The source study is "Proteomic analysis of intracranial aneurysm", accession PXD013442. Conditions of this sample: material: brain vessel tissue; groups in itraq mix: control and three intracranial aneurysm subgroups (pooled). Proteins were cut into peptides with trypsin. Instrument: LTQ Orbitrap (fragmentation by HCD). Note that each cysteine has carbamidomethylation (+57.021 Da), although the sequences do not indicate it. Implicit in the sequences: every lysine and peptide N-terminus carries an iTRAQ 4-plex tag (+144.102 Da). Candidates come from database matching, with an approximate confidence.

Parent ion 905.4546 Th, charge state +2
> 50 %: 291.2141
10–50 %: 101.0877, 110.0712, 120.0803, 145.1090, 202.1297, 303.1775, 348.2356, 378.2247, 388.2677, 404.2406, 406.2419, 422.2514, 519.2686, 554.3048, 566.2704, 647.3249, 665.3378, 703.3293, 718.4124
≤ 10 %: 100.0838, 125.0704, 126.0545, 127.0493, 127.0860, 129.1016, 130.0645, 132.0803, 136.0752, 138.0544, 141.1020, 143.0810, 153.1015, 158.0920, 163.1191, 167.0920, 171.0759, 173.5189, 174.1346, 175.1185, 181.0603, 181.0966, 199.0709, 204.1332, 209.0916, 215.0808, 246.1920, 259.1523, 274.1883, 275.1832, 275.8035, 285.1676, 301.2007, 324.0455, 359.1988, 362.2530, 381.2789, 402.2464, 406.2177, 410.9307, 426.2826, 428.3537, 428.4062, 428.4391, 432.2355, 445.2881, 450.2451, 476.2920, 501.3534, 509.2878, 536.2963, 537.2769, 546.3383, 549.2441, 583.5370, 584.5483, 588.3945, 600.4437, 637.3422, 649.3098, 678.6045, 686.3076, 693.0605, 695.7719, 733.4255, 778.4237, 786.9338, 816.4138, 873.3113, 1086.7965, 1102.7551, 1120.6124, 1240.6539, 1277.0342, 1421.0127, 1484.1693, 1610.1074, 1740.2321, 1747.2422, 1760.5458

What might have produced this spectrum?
{"GTFSQLSELHCDK": "confident"}

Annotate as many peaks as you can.
110.07 is imm(H) | 120.08 is imm(F) | 145.11 is cleaved tag | 174.13 is a1 | 202.13 is b1 | 274.19 is y1-NH3 | 275.18 is a2 | 285.17 is b2-H2O | 291.21 is y1 | 303.18 is b2 | 406.24 is y2 | 422.25 is a3 | 432.24 is b3-H2O | 450.25 is b3 | 519.27 is b4-H2O | 537.28 is b4 | 549.24 is y3-NH3 | 566.27 is y3 | 637.34 is a5 | 647.32 is b5-H2O | 665.34 is b5 | 686.31 is y4-NH3 | 703.33 is y4 | 778.42 is b6 | 816.41 is y5